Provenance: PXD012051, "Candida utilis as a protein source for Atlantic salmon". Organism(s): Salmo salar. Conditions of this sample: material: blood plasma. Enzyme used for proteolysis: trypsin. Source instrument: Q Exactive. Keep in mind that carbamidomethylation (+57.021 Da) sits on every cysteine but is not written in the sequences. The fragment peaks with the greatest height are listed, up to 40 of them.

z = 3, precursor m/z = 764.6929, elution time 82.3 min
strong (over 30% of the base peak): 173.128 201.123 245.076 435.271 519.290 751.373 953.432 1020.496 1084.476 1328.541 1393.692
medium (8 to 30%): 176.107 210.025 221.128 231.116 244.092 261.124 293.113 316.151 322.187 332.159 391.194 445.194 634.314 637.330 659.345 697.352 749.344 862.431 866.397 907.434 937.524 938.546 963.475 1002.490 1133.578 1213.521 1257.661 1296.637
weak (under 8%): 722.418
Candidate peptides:
- FTTEGAEYPYLGTLDDTRDK [99%]
Calculated mass: 2291.0594 Da
Mass error: -1.1 ppm
Intensity explained: 33%
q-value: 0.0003
Source protein: Transferrin receptor protein 1 (tfr1a, A0A1S3QWQ7)
Location: 559-578
Organism: Salmo salar
Measured neutral mass: 2291.057 Da
Peak annotations: 221.128: a2, 231.116: b2-H2O, 332.159: b3-H2O, 445.194: internal TLDD, 519.290: y4, 634.314: y5, 697.352: y12 2+, 749.344: y6, 862.431: y7, 907.434: y16 2+, 963.475: y8, 1002.490: y9-H2O, 1020.496: y9, 1133.578: y10, 1296.637: y11, 1393.692: y12